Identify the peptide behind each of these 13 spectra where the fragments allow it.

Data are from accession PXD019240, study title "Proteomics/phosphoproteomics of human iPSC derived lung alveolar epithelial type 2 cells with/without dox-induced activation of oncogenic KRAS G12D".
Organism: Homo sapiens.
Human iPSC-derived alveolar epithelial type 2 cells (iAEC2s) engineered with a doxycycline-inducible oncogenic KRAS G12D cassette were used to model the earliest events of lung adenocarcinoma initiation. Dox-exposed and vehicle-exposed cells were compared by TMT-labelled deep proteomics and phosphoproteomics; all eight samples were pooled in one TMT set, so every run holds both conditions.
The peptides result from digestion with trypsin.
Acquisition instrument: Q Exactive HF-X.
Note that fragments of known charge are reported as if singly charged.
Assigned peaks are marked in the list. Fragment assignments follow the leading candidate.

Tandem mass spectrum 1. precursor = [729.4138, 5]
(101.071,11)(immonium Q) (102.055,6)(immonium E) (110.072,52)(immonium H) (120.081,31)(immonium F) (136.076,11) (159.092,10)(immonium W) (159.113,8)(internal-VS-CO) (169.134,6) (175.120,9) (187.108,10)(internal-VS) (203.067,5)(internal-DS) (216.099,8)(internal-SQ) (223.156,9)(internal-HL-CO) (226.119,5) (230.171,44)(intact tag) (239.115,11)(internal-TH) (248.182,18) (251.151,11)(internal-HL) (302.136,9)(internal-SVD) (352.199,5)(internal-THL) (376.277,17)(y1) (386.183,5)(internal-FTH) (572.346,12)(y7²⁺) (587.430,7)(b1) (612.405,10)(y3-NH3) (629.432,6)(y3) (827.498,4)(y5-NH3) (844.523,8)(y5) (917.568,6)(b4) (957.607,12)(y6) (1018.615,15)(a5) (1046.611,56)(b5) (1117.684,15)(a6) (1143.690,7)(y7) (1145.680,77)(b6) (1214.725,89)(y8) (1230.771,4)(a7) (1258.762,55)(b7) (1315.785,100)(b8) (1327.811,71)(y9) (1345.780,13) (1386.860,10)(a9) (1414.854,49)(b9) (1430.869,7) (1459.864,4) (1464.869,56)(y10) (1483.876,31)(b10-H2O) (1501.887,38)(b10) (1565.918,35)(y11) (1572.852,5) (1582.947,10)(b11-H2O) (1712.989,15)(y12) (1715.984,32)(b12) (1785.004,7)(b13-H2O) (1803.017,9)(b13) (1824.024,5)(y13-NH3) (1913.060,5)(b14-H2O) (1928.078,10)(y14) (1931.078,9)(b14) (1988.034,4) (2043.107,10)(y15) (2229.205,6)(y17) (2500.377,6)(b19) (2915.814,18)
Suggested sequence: [TMT6plex]-K[TMT6plex]LGC[Carbamidomethyl]EVLGVSVDSQFTHLAWINTPRK[TMT6plex], probability 99%
Modifications: a TMT 6/10/11-plex tag on the N-terminus, a TMT 6/10/11-plex tag on K1, carbamidomethylation on C4 and a TMT 6/10/11-plex tag on K26
Calculated monoisotopic mass: 3642.0324 Da
Bond coverage: 21 of 25
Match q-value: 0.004
From protein: Peroxiredoxin-2 (PRDX2, P32119)
Residues whose order the peaks leave open: L2-C4, N22-T23, P24-R25

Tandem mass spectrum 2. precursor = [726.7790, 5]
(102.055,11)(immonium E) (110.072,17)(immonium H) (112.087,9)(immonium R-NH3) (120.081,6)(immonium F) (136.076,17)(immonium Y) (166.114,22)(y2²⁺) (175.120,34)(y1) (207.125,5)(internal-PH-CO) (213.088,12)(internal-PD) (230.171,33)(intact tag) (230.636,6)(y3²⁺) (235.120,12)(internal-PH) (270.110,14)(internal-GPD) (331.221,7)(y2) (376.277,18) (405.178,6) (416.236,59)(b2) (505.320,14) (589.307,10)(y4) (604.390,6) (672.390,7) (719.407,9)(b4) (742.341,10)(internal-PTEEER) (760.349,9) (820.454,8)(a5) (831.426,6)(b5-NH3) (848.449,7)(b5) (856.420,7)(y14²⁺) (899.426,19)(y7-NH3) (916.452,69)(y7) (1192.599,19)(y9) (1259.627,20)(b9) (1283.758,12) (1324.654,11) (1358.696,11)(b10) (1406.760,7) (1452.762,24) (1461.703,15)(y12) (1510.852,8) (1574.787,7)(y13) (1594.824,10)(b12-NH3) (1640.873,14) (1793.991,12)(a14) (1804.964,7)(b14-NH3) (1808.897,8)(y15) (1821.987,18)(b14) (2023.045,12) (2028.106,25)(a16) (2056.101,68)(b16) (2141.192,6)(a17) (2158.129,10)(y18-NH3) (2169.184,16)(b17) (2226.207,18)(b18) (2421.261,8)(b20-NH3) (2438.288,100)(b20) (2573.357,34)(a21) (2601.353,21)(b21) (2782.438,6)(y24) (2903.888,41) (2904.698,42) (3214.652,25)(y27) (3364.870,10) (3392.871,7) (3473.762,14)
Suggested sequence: [TMT6plex]-ADFREPNAEVPRPIPHIGPDYIPTEEERR, probability 99%
Modifications: a TMT 6/10/11-plex tag on the N-terminus
Calculated monoisotopic mass: 3628.8589 Da
Bond coverage: 17 of 28
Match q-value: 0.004
From protein: OCIA domain-containing protein 1 (OCIAD1, Q9NX40)
Residues whose order the peaks leave open: A1-D2, F3-R4, P6-E9, P11-I14, P19-D20, P23-E25

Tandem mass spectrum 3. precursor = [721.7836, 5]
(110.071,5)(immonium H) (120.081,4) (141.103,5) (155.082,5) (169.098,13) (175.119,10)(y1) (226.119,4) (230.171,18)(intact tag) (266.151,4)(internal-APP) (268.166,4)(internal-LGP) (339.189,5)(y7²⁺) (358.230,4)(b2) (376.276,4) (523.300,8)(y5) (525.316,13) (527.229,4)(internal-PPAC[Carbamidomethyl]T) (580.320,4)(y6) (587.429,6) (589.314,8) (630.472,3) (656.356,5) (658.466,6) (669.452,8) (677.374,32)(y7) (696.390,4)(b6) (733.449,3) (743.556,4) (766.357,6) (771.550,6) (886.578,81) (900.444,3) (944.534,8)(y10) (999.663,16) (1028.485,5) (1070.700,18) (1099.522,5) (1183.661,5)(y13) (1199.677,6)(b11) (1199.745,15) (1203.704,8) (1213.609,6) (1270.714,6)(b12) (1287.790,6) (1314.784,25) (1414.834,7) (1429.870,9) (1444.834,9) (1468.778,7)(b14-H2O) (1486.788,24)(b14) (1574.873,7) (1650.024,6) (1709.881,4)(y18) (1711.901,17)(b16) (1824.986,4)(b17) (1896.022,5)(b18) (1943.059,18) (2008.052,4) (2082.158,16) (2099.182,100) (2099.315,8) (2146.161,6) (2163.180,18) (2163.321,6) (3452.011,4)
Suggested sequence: [TMT6plex]-GAPSPGVLGPHASEPQLAPPAC[Carbamidomethyl]TPAAPAVPGPPGPR, probability 90%
Modifications: a TMT 6/10/11-plex tag on the N-terminus and carbamidomethylation on C22
Calculated monoisotopic mass: 3603.8823 Da
Bond coverage: 14 of 35
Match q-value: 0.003
From protein: Serine/threonine-protein kinase PAK 4 (PAK4, O96013)
Residues whose order the peaks leave open: G1-A2, P3-G6, V7-H11, S13-E14, P15-Q16, P19-T23, P24-A26, P27-V29, P32-P35

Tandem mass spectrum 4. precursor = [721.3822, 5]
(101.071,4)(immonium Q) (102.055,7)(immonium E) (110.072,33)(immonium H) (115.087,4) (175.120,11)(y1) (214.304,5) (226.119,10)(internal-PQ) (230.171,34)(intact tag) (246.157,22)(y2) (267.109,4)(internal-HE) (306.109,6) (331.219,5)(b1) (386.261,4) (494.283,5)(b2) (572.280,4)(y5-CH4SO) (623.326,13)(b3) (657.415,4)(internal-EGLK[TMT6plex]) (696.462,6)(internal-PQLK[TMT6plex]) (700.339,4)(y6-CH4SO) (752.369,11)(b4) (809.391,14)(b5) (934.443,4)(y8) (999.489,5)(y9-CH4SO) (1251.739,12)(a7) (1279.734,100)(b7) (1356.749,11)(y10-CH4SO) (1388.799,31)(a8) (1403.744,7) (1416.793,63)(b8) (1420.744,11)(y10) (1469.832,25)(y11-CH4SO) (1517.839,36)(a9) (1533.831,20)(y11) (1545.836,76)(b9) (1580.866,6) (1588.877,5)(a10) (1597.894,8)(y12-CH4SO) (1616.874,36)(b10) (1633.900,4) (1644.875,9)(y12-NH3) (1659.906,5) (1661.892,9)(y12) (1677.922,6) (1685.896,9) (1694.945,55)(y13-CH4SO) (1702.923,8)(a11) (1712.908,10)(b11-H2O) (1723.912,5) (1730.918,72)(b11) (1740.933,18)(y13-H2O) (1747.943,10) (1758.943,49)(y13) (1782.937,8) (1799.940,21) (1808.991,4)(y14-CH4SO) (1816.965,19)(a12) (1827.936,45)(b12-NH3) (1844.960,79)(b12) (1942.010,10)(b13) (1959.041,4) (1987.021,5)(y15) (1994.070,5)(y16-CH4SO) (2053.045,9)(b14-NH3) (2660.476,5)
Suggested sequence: [TMT6plex]-TYEEGLK[TMT6plex]HEANNPQLK[TMT6plex]EGLQNM[Oxidation]EAR, probability 99%
Modifications: a TMT 6/10/11-plex tag on the N-terminus, a TMT 6/10/11-plex tag on K7, a TMT 6/10/11-plex tag on K16 and oxidation on M22
Calculated monoisotopic mass: 3601.8767 Da
Bond coverage: 17 of 24
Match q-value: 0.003
From protein: Stress-induced-phosphoprotein 1 (STIP1, P31948)
Residues whose order the peaks leave open: L6-K7, K16-E17, G18-E23

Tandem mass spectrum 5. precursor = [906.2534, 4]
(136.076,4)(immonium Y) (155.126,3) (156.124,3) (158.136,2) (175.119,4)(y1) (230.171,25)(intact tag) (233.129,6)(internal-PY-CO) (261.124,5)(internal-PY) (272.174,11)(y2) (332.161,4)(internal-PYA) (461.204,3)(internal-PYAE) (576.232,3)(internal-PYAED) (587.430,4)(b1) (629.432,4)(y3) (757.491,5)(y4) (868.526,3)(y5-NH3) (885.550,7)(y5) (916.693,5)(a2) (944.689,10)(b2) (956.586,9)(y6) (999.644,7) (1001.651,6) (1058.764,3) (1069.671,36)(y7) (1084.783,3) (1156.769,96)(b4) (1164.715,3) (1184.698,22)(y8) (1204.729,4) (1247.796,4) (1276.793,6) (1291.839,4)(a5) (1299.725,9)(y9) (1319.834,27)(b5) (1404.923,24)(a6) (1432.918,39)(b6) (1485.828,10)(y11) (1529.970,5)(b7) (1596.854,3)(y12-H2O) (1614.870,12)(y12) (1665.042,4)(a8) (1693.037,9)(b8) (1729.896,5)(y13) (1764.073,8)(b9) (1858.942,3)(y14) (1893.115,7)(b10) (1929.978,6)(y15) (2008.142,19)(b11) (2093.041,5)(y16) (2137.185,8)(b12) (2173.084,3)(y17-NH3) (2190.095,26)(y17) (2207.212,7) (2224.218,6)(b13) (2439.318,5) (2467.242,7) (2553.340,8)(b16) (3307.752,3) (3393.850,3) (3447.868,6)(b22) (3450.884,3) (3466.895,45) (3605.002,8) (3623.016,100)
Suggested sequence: [TMT6plex]-K[TMT6plex]K[TMT6plex]PDYLPYAEDESVDDLAQQK[TMT6plex]PR, probability 99%
Modifications: a TMT 6/10/11-plex tag on the N-terminus, a TMT 6/10/11-plex tag on K1, a TMT 6/10/11-plex tag on K2 and a TMT 6/10/11-plex tag on K21
Calculated monoisotopic mass: 3620.9862 Da
Bond coverage: 21 of 22
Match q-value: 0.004
From protein: U4/U6.U5 tri-snRNP-associated protein 1 (SART1, O43290)
Residues whose order the peaks leave open: P3-D4

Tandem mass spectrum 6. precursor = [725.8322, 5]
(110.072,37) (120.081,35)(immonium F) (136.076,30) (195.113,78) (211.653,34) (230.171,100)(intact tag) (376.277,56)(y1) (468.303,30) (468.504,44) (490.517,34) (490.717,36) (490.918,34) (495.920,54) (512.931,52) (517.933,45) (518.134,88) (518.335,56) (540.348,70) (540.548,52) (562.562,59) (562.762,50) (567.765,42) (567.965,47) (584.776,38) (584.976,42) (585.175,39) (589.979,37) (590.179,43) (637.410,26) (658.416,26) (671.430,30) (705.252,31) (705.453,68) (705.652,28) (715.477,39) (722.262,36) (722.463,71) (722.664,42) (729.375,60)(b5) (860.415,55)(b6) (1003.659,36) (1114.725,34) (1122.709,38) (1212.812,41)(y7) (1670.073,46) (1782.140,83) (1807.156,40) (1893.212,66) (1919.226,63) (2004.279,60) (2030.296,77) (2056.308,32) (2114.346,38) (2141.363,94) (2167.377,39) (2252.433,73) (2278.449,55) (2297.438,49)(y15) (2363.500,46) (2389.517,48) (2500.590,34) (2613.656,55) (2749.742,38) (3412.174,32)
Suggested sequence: [TMT6plex]-NAAENMLEILGFK[TMT6plex]VPQAQPTK[TMT6plex]PALK[TMT6plex], probability 60%

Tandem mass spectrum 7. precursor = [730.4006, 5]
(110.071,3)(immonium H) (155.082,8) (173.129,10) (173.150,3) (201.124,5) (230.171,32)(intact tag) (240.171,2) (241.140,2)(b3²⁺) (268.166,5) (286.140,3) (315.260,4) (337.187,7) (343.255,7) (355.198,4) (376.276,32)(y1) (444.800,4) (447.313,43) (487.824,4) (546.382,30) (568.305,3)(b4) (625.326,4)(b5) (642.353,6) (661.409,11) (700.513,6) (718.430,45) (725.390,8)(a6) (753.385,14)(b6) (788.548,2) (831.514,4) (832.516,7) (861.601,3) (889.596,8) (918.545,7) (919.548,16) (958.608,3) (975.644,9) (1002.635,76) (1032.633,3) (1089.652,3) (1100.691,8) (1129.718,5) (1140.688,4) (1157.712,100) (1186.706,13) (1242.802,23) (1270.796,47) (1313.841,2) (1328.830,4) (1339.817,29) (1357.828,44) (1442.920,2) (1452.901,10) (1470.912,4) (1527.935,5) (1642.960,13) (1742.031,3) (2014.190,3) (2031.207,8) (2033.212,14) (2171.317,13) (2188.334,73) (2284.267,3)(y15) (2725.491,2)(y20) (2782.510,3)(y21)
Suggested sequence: [TMT6plex]-GGHSGQLGPSSVAPSFRPEDELEHLTK[TMT6plex]K[TMT6plex], probability 90%
Modifications: a TMT 6/10/11-plex tag on the N-terminus, a TMT 6/10/11-plex tag on K27 and a TMT 6/10/11-plex tag on K28
Calculated monoisotopic mass: 3646.9676 Da
Bond coverage: 8 of 27
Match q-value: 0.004
From protein: Lipoma-preferred partner (LPP, Q93052)
Residues whose order the peaks leave open: G1-H3, P9-A13, P14-K27

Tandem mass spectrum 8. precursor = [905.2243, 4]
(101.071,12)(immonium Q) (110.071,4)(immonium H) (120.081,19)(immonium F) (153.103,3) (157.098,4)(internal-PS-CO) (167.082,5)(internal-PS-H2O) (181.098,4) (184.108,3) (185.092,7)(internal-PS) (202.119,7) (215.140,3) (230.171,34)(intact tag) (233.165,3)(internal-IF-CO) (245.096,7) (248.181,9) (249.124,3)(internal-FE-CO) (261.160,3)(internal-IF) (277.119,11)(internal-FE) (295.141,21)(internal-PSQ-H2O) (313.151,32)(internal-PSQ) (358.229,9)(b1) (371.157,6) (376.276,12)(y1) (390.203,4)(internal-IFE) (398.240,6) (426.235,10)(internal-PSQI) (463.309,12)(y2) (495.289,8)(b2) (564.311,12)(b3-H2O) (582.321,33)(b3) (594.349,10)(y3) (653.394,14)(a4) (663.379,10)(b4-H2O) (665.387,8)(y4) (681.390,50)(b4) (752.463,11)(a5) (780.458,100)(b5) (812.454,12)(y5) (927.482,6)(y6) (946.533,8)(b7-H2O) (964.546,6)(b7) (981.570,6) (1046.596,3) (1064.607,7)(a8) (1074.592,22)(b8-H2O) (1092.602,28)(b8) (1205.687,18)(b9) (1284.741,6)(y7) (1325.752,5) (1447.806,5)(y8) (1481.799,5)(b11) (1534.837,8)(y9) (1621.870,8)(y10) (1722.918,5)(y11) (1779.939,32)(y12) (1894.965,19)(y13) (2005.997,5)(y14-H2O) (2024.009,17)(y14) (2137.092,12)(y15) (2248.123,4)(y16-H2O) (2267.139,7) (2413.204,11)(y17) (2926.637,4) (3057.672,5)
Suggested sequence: [TMT6plex]-QHSVVPSQIFELEDGTSSYK[TMT6plex]DFAMSK[TMT6plex], probability 99%
Modifications: a TMT 6/10/11-plex tag on the N-terminus, a TMT 6/10/11-plex tag on K20 and a TMT 6/10/11-plex tag on K26
Calculated monoisotopic mass: 3616.8692 Da
Bond coverage: 23 of 25
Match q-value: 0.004
From protein: Heterogeneous nuclear ribonucleoprotein L-like (HNRNPLL, Q8WVV9)
Residues whose order the peaks leave open: P6-S7, F10-E11

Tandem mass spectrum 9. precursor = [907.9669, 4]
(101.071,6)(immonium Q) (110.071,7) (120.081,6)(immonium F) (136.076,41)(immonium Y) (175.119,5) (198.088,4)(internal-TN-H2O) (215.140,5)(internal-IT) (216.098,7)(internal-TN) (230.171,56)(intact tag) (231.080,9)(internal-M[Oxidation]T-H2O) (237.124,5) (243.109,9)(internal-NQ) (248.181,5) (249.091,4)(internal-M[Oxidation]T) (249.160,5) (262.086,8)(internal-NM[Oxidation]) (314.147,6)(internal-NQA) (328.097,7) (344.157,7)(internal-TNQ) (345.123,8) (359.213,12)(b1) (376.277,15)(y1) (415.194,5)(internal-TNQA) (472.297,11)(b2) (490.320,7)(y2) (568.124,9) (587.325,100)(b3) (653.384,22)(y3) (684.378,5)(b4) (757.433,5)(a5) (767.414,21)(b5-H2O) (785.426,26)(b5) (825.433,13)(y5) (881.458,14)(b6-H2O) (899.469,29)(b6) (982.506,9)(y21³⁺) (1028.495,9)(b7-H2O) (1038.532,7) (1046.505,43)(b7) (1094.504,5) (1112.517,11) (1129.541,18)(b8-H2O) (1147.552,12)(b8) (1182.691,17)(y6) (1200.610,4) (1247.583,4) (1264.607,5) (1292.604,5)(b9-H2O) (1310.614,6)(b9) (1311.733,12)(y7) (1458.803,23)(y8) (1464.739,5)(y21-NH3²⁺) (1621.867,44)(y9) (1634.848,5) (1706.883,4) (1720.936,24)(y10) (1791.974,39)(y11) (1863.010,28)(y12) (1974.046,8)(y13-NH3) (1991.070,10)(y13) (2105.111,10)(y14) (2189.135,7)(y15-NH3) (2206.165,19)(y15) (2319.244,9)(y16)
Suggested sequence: [TMT6plex]-ELDPTNM[Oxidation]TYITNQAAVYFEK[TMT6plex]GDYNK[TMT6plex], probability 99%
Modifications: a TMT 6/10/11-plex tag on the N-terminus, oxidation on M7, a TMT 6/10/11-plex tag on K20 and a TMT 6/10/11-plex tag on K25
Calculated monoisotopic mass: 3627.8376 Da
Bond coverage: 23 of 24
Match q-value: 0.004
From protein: Stress-induced-phosphoprotein 1 (STIP1, P31948)
Residues whose order the peaks leave open: G21-D22

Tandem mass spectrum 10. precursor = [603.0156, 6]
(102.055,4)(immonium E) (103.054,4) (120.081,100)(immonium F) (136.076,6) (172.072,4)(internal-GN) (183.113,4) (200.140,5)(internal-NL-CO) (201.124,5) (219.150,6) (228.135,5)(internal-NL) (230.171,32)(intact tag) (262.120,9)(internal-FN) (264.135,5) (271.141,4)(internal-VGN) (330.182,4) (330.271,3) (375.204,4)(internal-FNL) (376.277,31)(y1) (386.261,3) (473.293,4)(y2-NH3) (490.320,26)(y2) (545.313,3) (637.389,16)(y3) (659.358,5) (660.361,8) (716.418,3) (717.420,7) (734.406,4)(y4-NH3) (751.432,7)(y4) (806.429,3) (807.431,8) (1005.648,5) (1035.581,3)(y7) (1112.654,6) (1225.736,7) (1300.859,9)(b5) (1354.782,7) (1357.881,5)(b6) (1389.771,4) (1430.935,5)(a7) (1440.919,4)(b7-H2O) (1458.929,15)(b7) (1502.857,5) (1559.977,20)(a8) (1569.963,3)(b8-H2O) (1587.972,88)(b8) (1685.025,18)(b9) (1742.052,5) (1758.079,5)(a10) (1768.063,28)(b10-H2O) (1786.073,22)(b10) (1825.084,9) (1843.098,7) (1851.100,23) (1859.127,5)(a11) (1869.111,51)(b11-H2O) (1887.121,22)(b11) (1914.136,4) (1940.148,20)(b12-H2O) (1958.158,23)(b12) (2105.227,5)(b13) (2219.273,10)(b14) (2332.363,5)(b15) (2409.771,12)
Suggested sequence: [TMT6plex]-K[TMT6plex]QK[TMT6plex]VEGTEPTTAFNLFVGNLNFNK[TMT6plex], probability 99%
Modifications: a TMT 6/10/11-plex tag on the N-terminus, a TMT 6/10/11-plex tag on K1, a TMT 6/10/11-plex tag on K3 and a TMT 6/10/11-plex tag on K24
Calculated monoisotopic mass: 3612.0487 Da
Bond coverage: 16 of 23
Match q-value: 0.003
From protein: Nucleolin (NCL, P19338)
Residues whose order the peaks leave open: K1-E5, F16-V17, G18-L20

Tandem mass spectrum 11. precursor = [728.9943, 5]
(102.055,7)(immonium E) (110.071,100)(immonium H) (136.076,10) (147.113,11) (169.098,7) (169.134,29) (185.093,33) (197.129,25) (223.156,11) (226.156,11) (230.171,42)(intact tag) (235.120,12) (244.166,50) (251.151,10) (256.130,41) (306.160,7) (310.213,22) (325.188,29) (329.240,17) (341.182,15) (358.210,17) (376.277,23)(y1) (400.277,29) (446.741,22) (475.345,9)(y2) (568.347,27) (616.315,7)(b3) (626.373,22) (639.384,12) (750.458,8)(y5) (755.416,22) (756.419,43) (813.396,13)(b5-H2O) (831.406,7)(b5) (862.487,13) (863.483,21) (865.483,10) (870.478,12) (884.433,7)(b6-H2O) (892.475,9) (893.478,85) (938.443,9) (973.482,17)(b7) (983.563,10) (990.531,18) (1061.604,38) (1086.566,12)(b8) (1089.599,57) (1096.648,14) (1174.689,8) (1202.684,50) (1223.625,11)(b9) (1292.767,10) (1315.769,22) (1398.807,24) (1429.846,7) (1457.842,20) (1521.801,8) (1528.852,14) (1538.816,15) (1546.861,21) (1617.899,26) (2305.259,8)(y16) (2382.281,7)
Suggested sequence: [TMT6plex]-QEEQSAAIHISETLEQK[TMT6plex]PHFESSTVK[TMT6plex], probability 90%
Modifications: a TMT 6/10/11-plex tag on the N-terminus, a TMT 6/10/11-plex tag on K17 and a TMT 6/10/11-plex tag on K26
Calculated monoisotopic mass: 3639.9353 Da
Bond coverage: 9 of 25
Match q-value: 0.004
From protein: Band 4.1-like protein 3 (EPB41L3, Q9Y2J2)
Residues whose order the peaks leave open: Q1-E3, Q4-S5, S11-E21, S22-T24

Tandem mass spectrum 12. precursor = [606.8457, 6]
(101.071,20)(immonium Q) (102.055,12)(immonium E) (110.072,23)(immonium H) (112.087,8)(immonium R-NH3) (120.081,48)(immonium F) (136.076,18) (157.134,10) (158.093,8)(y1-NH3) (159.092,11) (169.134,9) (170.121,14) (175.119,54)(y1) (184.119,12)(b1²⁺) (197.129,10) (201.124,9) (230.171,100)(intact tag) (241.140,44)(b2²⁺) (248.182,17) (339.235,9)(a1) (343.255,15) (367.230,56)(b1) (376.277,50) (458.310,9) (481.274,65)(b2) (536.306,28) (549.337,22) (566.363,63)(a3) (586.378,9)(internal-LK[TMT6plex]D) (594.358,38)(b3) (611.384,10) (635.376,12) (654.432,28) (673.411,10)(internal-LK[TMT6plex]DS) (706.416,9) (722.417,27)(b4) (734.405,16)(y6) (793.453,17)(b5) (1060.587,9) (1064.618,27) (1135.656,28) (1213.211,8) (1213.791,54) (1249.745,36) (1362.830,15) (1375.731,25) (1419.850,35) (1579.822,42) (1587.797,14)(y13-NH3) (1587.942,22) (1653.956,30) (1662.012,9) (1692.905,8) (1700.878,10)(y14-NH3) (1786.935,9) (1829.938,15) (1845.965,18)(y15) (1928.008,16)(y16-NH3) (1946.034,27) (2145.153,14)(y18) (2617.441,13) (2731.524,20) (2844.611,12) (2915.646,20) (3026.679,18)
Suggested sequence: [TMT6plex]-HNIQALLK[TMT6plex]DSIVQLC[Carbamidomethyl]TARPERPMAFLR, probability 90%
Modifications: a TMT 6/10/11-plex tag on the N-terminus, a TMT 6/10/11-plex tag on K8 and carbamidomethylation on C15
Calculated monoisotopic mass: 3635.0322 Da
Bond coverage: 9 of 26
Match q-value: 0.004
From protein: cAMP-dependent protein kinase type I-alpha regulatory subunit (PRKAR1A, P10644)
Residues whose order the peaks leave open: L6-D9, S10-V12, Q13-R21, P22-L26

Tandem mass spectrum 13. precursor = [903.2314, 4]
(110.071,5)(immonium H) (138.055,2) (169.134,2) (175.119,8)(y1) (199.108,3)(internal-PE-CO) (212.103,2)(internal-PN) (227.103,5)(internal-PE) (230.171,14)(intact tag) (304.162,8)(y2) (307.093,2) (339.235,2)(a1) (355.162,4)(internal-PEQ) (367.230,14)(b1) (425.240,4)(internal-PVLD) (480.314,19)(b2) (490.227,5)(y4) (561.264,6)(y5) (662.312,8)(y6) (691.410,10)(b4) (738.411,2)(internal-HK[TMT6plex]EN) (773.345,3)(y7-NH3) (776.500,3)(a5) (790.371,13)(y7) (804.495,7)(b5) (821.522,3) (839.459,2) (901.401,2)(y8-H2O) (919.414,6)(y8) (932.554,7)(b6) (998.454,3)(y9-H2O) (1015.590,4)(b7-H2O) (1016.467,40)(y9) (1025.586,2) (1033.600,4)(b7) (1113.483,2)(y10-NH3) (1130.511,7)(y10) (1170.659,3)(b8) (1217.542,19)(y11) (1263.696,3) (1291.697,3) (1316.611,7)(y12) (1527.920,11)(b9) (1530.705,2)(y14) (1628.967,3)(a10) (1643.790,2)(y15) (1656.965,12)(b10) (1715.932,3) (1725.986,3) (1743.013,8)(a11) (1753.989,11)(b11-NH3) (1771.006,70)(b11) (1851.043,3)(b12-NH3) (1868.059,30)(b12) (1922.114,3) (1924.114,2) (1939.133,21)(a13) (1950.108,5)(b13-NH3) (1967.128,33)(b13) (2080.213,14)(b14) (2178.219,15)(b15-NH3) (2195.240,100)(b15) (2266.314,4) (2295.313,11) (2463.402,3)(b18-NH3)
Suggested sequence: [TMT6plex]-HLPNLQTHK[TMT6plex]ENPVLDVVSNPEQTAGEER, probability 99%
Modifications: a TMT 6/10/11-plex tag on the N-terminus and a TMT 6/10/11-plex tag on K9
Calculated monoisotopic mass: 3608.8953 Da
Bond coverage: 25 of 27
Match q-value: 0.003
From protein: TP53-binding protein 1 (TP53BP1, Q12888)
Residues whose order the peaks leave open: P3-N4, G25-E26